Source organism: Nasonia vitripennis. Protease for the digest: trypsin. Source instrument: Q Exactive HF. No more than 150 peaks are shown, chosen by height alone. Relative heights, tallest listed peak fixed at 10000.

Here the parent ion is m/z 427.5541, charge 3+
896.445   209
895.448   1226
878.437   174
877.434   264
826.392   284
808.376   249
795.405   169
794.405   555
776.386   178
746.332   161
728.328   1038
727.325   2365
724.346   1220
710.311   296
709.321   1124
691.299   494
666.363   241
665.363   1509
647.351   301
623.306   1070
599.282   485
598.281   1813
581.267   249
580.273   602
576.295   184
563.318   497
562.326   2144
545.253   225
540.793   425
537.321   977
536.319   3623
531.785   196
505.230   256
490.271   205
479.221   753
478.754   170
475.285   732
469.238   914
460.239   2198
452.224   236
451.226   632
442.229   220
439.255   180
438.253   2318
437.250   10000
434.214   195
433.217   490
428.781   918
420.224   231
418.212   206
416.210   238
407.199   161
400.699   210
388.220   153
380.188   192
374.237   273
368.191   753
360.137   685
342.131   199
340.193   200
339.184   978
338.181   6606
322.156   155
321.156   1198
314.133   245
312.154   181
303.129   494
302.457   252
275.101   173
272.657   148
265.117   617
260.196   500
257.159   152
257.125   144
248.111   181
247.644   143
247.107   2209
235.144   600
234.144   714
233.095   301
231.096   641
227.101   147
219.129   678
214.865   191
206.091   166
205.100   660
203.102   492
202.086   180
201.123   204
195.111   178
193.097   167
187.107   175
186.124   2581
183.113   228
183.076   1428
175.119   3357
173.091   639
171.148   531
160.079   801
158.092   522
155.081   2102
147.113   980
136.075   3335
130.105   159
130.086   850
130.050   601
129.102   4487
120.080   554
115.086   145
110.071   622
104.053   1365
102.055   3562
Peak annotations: 102.055 is a1, 136.075 is imm Y, 158.092 is y1-NH3, 173.091 is a2, 175.119 is y1, 183.076 is b2-H2O, 186.124 is int GK, 203.102 is int TE-CO, 219.129 is y3++, 231.096 is int TE, 257.159 is int AGK, 321.156 is y2-NH3, 322.156 is y2-NH3 isotope, 338.181 is y2, 339.184 is y2 isotope, 342.131 is int TEE-H2O, 360.137 is int TEE, 368.191 is b4-H2O, 416.210 is int GKTE, 420.224 is y3-NH3, 437.250 is y3, 438.253 is y3 isotope, 439.255 is y3 2nd isotope, 469.238 is b5-H2O, 531.785 is y9-H2O++, 536.319 is y4, 537.321 is y4 isotope, 540.793 is y9++, 545.253 is b10-NH3++, 598.281 is b6-H2O, 599.282 is b6-H2O isotope, 647.351 is y5-H2O, 665.363 is y5, 666.363 is y5 isotope, 727.325 is b7-H2O, 728.328 is b7-H2O isotope, 776.386 is y6-H2O, 794.405 is y6, 795.405 is y6 isotope, 826.392 is b8-H2O, 877.434 is y7-H2O, 878.437 is y7-H2O isotope, 895.448 is y7, 896.445 is y7 isotope
Putative IDs:
1. EAGKTEEVVYR (firm, 99%)
Modified residues: none | Theoretical neutral mass: 1279.6408 Da | Error: -0.3 ppm | Matched intensity: 60% | Organism: Nasonia vitripennis | Observed mass: 1279.640 Da | Order taken from the database: E1-A2, G3-K4